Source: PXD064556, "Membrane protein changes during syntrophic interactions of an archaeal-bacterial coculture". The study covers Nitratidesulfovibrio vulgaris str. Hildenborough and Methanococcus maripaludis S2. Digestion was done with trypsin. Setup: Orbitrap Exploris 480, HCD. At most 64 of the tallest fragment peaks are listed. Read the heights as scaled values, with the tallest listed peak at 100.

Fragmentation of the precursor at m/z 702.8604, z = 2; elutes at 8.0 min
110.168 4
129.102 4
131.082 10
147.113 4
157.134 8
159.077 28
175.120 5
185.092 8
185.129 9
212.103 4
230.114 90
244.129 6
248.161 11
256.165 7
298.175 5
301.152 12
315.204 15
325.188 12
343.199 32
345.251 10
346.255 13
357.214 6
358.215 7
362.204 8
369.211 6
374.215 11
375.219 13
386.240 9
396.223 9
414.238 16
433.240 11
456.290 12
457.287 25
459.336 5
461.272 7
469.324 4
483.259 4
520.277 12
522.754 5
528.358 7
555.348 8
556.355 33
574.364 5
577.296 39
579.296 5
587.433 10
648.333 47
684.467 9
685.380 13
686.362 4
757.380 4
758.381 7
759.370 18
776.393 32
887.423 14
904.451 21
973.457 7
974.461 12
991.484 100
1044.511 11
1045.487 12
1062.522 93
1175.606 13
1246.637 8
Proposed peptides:
1. SAALASQQAGSGQTK: 99%
Chemical formula: C56H97N19O23; Theoretical neutral mass: 1403.7005 Da; Bond coverage: 12 of 14; Organism: Nitratidesulfovibrio vulgaris; Neutral mass: 1403.706 Da
What each peak is: y1-H2O at 129.102, a2 at 131.082, y1 at 147.113, int(AL-CO) at 157.134, b2 at 159.077, int(AL) at 185.129, b3-H2O at 212.103, b3 at 230.114, y2 at 248.161, int(AAL) at 256.165, a4 at 315.204, b4-H2O at 325.188, b4 at 343.199, a5 at 386.240, b5-H2O at 396.223, b5 at 414.238, y4 at 433.240, b6-H2O at 483.259, y5 at 520.277, y11-H2O++ at 522.754, y6 at 577.296, y12-H2O++ at 579.296, y7 at 648.333, b8 at 757.380, y8-H2O at 758.381, y8-NH3 at 759.370, y8 at 776.393, y9-NH3 at 887.423, y9 at 904.451, y10-NH3 at 974.461, y10 at 991.484, y11-H2O at 1044.511, y11-NH3 at 1045.487, y11 at 1062.522, y12 at 1175.606, y13 at 1246.637